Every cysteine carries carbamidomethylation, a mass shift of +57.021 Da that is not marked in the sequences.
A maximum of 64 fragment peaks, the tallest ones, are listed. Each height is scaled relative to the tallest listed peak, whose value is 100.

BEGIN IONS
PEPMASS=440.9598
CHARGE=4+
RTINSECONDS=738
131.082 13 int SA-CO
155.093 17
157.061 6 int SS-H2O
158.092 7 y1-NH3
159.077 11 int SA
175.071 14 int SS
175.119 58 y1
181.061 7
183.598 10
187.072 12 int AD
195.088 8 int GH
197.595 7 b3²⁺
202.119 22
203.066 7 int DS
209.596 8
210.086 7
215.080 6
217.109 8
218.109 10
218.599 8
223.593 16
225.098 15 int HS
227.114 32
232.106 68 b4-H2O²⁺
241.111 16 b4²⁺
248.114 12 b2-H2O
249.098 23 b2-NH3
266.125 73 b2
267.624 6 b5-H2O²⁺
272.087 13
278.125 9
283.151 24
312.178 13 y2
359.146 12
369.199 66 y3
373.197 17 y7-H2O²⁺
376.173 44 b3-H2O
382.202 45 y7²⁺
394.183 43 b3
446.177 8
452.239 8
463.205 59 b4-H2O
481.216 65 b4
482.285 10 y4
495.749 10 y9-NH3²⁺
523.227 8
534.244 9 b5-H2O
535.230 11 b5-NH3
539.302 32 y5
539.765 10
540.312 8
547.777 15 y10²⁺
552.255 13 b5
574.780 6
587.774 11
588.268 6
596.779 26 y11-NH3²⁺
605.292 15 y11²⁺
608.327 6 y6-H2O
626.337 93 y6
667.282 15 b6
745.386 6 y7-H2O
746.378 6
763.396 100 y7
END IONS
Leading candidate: HQQSADSSR[Deamidated]HSGIGHR
Chance of being right: 90%
Chemical formula: C69H109N29O26
Error: +0.1 ppm
Explained intensity: 79%
Backbone bonds with an ion: 12 of 15
From protein: Filaggrin (FLG, P20930)
Location: 1361-1376
Taxon: Homo sapiens

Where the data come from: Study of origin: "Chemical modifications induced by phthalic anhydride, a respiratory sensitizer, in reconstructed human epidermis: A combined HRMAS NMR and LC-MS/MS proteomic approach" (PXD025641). Organism of origin: Homo sapiens. The sample: material: reconstructed human epidermis; treatment: phthalic anhydride (13C). Cleavage enzyme: trypsin. The data come from Q Exactive HF.